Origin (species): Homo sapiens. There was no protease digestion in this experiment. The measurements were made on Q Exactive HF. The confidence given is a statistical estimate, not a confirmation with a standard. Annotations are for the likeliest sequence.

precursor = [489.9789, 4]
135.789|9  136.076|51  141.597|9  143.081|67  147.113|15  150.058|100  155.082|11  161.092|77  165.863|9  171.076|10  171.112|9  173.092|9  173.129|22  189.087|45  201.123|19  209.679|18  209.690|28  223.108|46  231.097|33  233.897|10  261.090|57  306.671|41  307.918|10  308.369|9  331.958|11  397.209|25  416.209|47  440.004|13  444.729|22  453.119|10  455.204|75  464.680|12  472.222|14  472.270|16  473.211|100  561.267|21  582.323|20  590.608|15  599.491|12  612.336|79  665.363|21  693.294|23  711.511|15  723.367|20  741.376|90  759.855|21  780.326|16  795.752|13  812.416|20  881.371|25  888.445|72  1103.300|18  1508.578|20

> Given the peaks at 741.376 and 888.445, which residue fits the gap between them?
The peaks are 147.069 apart, matching phenylalanine (F) with residue mass 147.068.

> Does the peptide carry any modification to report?
None.

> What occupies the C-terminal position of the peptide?
Lysine [K].

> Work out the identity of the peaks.
mz,ion
136.076,imm. Y
147.113,y1+
161.092,a2+
171.076,b2-H2O+
189.087,b2+
306.671,y5++
397.209,y3+
444.729,y7++
561.267,y14+++
612.336,y5+
723.367,y6-H2O+
741.376,y6+
759.855,y13++
881.371,b8+
888.445,y7+

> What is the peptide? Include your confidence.
STSYNRGDSTFESKSYK (99%)

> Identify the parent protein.
Fibrinogen alpha chain (FGA, P02671), residues 586 to 602.

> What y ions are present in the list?
y1, y3, y5, y6, y7, y13 and y14.